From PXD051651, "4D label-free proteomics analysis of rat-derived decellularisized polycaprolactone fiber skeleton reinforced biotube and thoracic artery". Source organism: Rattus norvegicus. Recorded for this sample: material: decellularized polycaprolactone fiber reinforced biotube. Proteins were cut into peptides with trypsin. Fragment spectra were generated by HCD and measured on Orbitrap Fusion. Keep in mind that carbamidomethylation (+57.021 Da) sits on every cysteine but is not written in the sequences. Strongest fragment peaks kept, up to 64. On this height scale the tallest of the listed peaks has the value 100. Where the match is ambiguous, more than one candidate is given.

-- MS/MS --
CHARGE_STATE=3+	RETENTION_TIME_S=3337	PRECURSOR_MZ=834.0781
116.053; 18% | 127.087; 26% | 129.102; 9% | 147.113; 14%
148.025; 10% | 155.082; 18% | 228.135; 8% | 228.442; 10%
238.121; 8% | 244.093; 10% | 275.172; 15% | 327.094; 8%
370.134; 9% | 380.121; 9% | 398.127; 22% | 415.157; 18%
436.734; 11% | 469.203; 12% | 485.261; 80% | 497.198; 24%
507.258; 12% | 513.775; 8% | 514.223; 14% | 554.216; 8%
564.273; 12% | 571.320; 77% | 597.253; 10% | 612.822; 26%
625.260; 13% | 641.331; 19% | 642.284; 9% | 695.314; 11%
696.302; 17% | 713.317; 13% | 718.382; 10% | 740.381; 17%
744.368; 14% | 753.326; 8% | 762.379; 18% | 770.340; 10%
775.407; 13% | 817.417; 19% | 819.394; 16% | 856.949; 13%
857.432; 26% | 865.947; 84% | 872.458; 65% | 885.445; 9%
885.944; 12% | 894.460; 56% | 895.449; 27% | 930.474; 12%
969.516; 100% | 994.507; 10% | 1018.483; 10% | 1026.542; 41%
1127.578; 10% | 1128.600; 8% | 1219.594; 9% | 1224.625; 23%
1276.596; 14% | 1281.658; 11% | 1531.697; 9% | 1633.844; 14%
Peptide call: GNDGAVGAAGPPGPTGPTGPPGFPGAAGAK, very strong
Modified residues: none; Molecular formula: C109H166N32O36; Precursor error: -0.7 ppm; Intensity explained: 83%; Organism: Rattus norvegicus; Neutral mass: 2499.212 Da
Fragment assignments:
147.113 y(1)
275.172 y(3)
571.320 y(7)
718.382 y(8)
775.407 y(9)
872.458 y(10)
436.734 y(10)^2+
969.516 y(11)
485.261 y(11)^2+
1026.542 y(12)
513.775 y(12)^2+
1127.578 y(13)
1224.625 y(14)
612.822 y(14)^2+
1281.658 y(15)
641.331 y(15)^2+
740.381 y(17)^2+
1633.844 y(19)
817.417 y(19)^2+
865.947 y(20)^2+
894.460 y(21)^2+
415.157 b(5)
514.223 b(6)
642.284 b(8)
713.317 b(9)
770.340 b(10)
1219.594 b(15)
1276.596 b(16)
1531.697 b(19)
129.102 y(1)-H2O
856.949 y(20)-H2O^2+
857.432 y(20)-NH3^2+
885.445 y(21)-H2O^2+
885.944 y(21)-NH3^2+
327.094 b(4)-NH3
398.127 b(5)-NH3
497.198 b(6)-NH3
554.216 b(7)-NH3
625.260 b(8)-NH3
695.314 b(9)-H2O
696.302 b(9)-NH3
753.326 b(10)-NH3
127.087 internal-GP-CO
155.082 internal-GP
228.135 internal-GAV
244.093 internal-DGA
507.258 internal-PPGPTG